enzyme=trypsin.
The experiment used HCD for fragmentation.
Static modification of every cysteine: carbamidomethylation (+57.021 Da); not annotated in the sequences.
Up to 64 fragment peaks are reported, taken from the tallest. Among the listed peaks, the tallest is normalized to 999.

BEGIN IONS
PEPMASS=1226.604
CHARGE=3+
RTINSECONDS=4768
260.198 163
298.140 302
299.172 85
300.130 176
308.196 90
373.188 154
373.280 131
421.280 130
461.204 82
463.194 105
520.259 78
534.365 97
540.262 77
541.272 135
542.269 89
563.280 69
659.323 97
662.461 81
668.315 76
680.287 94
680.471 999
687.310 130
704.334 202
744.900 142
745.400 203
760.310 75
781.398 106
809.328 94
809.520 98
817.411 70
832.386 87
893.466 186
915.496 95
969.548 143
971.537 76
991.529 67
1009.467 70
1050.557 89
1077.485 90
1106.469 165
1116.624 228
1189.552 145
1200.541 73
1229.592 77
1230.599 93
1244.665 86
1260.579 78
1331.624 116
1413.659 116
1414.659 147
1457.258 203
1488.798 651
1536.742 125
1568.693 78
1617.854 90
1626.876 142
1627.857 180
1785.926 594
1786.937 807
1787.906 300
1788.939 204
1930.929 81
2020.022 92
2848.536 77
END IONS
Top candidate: GLQQNYQDEIAAVGNQYPAEPFQFCEPPLILK (confidence 0.99)
PTMs: only the fixed ones
Elemental formula: C167H249N41O51S
Monoisotopic mass: 3676.7872 Da
Bonds covered: 17 of 31
Neutral mass: 3676.790 Da
Residues the ladder does not order: G1-Q3, Q4-N5, D8-I10, V13-Y17, P18-A19, P21-F22, P27-L29, L31-K32
Fragment assignments: y2 260.198; internal PAE 298.140; b3 299.172; internal GNQ 300.130; internal PPL 308.196; internal PFQ 373.188; y3 373.280; internal PPLI 421.280; internal YPAE 461.204; internal GNQY 463.194; internal PFQF 520.259; internal PPLIL 534.365; b5 541.272; internal PFQFC 680.287; y6 680.471; b6-NH3 687.310; b6 704.334; y12 2+ 744.900; y12 2+ isotope 745.400; internal PFQFCE 809.328; y7 809.520; b7 832.386; y15 2+ 893.466; y8 969.548; y9 1116.624; b10 1189.552; y10 1244.665; b11 1260.579; b12 1331.624; b13-NH3 1413.659; b13-NH3 isotope 1414.659; y12 1488.798; y13 1617.854; y15 1785.926; y15 isotope 1786.937